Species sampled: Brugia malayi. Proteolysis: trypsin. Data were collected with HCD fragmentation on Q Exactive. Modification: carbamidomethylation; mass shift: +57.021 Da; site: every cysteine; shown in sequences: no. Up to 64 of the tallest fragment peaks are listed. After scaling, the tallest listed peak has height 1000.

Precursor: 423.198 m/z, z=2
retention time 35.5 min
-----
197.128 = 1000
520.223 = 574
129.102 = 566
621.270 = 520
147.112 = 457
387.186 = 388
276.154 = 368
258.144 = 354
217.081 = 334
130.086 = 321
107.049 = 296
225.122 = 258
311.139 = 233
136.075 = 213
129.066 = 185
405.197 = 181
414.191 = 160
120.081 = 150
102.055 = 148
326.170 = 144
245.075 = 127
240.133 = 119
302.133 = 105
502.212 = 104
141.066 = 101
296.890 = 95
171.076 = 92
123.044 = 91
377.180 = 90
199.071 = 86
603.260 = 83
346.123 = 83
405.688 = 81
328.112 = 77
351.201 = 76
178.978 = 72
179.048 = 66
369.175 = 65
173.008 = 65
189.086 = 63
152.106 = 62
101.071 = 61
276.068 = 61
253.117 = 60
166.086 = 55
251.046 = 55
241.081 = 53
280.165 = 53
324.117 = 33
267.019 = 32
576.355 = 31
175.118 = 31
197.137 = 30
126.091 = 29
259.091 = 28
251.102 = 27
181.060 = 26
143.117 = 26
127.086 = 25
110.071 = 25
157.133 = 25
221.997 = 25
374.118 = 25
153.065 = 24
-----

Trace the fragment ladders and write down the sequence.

Precursor at m/z 423.198 and 2+, hence neutral mass 844.381 Da.

y series, C-terminal residue first, counted from water plus a proton (19.018):
y1 147.112: +128.094 = K
y2 276.154: +129.042 = E
y3 405.197: +129.043 = E
y4 520.223: +115.026 = D
y5 621.270: +101.047 = T
From the last y ion up to MH+: 224.12 = a gap (residues unknown)

b ions, from the N-terminus, starting at a proton (1.007):
b? 225.122: +224.115 = a gap (residues unknown)
b? 326.170: +101.048 = T

Partial sequence: [gap 224.115]TDEEK.

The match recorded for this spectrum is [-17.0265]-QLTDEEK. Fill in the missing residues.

- [-17.0265]-QL: calculated 224.116, observed 224.115
The whole peptide comes to 844.381 Da, against 844.381 measured.

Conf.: almost certain
Peak identities: [(147.112, "y1"), (276.154, "y2"), (405.197, "y3"), (520.223, "y4"), (621.270, "y5"), (311.139, "y5++"), (225.122, "b2"), (326.170, "b3"), (129.102, "y1-H2O"), (130.086, "y1-NH3"), (258.144, "y2-H2O"), (387.186, "y3-H2O"), (502.212, "y4-H2O"), (603.260, "y5-H2O"), (302.133, "y5-H2O++"), (197.128, "a2"), (414.191, "precursor-H2O++"), (189.086, "int. TD-CO"), (199.071, "int. TD-H2O"), (217.081, "int. TD"), (241.081, "int. EE-H2O"), (245.075, "int. DE"), (259.091, "int. EE"), (328.112, "int. TDE-H2O"), (346.123, "int. TDE"), (374.118, "int. DEE"), (101.071, "imm Q"), (102.055, "imm E")]